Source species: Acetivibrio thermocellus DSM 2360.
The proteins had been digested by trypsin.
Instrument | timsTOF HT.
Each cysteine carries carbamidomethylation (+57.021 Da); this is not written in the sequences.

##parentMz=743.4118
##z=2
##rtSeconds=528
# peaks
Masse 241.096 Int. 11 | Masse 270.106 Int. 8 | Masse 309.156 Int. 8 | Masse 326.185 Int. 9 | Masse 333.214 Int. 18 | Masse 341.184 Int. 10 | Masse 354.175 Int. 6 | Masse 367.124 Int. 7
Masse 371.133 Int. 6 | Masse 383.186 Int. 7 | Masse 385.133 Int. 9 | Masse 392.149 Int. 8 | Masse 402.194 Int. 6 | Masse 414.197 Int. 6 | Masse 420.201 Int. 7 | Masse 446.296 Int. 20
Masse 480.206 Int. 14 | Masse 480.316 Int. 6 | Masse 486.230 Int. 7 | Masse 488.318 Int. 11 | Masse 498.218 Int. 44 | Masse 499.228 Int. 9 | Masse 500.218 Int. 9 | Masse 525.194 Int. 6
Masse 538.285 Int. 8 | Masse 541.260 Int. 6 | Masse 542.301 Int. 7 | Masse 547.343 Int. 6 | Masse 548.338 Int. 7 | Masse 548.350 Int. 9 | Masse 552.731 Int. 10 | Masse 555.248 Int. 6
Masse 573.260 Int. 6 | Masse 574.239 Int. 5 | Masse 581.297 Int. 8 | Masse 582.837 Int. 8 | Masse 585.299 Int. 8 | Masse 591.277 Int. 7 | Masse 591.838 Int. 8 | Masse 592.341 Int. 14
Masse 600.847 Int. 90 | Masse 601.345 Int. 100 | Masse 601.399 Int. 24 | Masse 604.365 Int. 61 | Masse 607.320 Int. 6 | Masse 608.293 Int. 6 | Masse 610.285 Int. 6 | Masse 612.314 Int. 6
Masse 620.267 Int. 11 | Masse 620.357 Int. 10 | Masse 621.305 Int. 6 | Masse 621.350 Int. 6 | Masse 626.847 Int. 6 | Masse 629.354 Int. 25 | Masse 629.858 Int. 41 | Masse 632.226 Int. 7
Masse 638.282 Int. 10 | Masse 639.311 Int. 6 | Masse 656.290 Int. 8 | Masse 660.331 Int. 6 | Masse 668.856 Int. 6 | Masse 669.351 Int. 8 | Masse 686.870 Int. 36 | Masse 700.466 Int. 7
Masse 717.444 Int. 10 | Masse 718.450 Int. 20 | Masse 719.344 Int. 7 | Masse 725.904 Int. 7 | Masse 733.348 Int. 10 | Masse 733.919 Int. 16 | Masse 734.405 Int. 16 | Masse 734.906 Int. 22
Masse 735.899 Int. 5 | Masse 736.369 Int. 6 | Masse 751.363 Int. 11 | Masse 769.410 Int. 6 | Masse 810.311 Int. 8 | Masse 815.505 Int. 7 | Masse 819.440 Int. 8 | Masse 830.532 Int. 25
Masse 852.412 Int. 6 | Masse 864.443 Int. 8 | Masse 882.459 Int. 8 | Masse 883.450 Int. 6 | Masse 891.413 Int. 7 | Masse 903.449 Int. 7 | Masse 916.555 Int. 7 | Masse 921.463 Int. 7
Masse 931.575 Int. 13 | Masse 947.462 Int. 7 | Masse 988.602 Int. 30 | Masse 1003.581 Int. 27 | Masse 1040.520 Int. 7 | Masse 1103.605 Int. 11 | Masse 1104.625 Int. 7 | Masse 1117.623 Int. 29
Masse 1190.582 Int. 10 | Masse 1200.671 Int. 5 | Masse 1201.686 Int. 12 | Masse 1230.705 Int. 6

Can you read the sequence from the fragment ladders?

Neutral precursor mass: 1484.809 Da, from m/z 743.4118 at charge 2+.

Reading from the C-terminal end, the y series starts at water plus a proton (19.018):
y(n) 333.214: +314.196 = residues left unassigned
y(n) 446.296: +113.082 = L/I
y(n) 547.343: +101.047 = T
y(n) 604.365: +57.022 = G
y(n) 717.444: +113.079 = L/I
y(n) 830.532: +113.088 = L/I
y(n) 931.575: +101.043 = T
y(n) 988.602: +57.027 = G
y(n) 1200.671: +212.069 = a gap (could be D + P, in either order)
From the last y ion up to MH+: 285.15 = a gap (could be E + R, or V + W, in either order)

b ladder (N-terminus first), start = proton (1.007):
b(n) 383.186: +382.179 = residues left unassigned
b(n) 498.218: +115.032 = tentatively D
b(n) 555.248: +57.030 = G
b(n) 656.290: +101.042 = T
b(n) 882.459: +226.169 = tentatively L/I + L/I
b(n) 1040.520: +158.061 = a gap (could be A + S, or G + T, in either order)

Between the cleavages of b 383.186 and y 1200.671, by the precursor mass: 97.03 = P

These steps get as far as <285.15>P<115.032>GTLLGTL<314.196>, leaving the gaps open. Mass does not tell L from I, so L stands for either.

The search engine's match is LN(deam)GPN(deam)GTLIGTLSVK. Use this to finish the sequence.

LN(deam)G accounts for the 285.15 gap (calc. 285.132).
N(deam) accounts for the 115.032 gap (calc. 115.027).
SVK accounts for the 314.196 gap (calc. 314.195).
Peptide mass: 1484.809 Da (calculated).

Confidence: 98%
Peak labels: internal N(deam)GP 270.11, y3 333.21, b4 383.19, internal N(deam)GPN(deam) 385.13, y4 446.30, b5-H2O 480.21, b5 498.22, y5 547.34, b6 555.25, y12-H2O 2+ 591.84, y12-NH3 2+ 592.34, y12 2+ 600.85, y12 2+ isotope 601.35, y6 604.37, y13-H2O 2+ 620.36, y13 2+ 629.35, b7-H2O 638.28, b7 656.29, y14 2+ 686.87, y7 717.44, parent-H2O 2+ 734.41, parent-NH3 2+ 734.91, b8-H2O 751.36, y8 830.53, b9-H2O 864.44, b9 882.46, b10-H2O 921.46, y9 931.58, y10 988.60, b11 1040.52, y12 1200.67